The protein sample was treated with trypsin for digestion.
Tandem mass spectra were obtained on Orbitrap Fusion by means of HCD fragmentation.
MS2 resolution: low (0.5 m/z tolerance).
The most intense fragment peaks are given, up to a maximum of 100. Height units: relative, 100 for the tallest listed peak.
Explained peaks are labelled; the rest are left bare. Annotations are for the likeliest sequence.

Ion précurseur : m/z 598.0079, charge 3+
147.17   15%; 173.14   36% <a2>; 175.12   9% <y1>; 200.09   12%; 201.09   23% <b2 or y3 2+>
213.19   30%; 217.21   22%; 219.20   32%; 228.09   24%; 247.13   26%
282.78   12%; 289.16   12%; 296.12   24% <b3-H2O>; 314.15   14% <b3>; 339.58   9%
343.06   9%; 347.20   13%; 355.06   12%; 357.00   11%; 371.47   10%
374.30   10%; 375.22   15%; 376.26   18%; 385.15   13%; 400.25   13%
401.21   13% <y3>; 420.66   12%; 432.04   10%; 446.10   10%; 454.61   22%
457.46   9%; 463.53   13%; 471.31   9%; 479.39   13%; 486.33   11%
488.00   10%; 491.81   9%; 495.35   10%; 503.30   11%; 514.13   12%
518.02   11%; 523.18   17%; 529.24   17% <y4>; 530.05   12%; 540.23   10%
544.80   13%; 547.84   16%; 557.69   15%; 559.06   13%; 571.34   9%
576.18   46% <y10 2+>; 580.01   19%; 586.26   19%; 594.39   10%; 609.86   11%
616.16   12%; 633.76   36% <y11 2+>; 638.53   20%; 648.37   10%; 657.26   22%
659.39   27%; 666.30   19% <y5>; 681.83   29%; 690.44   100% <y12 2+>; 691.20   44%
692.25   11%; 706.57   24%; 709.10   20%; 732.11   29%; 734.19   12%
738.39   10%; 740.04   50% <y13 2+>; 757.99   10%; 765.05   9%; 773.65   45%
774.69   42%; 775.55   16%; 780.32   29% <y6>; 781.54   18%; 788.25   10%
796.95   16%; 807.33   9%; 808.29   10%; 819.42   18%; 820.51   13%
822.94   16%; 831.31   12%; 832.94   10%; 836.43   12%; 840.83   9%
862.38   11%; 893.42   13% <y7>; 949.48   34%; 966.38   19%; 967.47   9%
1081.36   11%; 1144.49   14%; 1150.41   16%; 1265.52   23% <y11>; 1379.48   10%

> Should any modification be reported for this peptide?
No reportable modification.

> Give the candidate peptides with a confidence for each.
LSIVNDGSLINHQLLR
Probability: 0.99

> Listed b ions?
b3.

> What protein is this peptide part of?
Amidophosphoribosyltransferase (purF, D6GSE0), residues 97 to 112.

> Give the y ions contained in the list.
y1, y3, y4, y5, y6, y7, y10, y11, y12 and y13.